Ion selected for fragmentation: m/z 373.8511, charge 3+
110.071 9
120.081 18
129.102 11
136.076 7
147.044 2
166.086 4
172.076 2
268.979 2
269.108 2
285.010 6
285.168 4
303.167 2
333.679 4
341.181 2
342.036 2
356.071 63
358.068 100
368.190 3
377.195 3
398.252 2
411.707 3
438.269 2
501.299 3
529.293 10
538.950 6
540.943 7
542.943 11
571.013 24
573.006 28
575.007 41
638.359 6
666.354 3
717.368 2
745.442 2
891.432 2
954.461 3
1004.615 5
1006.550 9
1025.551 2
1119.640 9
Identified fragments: 110.071 (imm. H), 120.081 (imm. F), 166.086 (y1), 285.168 (b2), 333.679 (b5²⁺), 368.190 (b6-H2O²⁺), 377.195 (b6²⁺), 398.252 (b3), 411.707 (b7-H2O²⁺), 501.299 (a4), 529.293 (b4), 638.359 (a5), 666.354 (b5), 954.461 (b8)
Candidates:
#1 RQLMHSSNF - firm, 99%
Formula: C47H74N16O14S
Precursor mass error: +2.1 ppm
Matched intensity: 18%
Protein match: Rab11 family-interacting protein 4 (RAB11FIP4, Q86YS3)
Residues whose order the peaks leave open: R1-Q2, S7-N8

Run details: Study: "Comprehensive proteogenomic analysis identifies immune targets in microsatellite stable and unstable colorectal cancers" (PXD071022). The specimen is from Homo sapiens. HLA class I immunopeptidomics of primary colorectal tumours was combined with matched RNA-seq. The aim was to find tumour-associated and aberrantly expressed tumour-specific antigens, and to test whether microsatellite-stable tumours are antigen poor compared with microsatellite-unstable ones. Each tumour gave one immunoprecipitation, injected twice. Enzyme field: none; sample not digested. The peptides were measured on Orbitrap Ascend.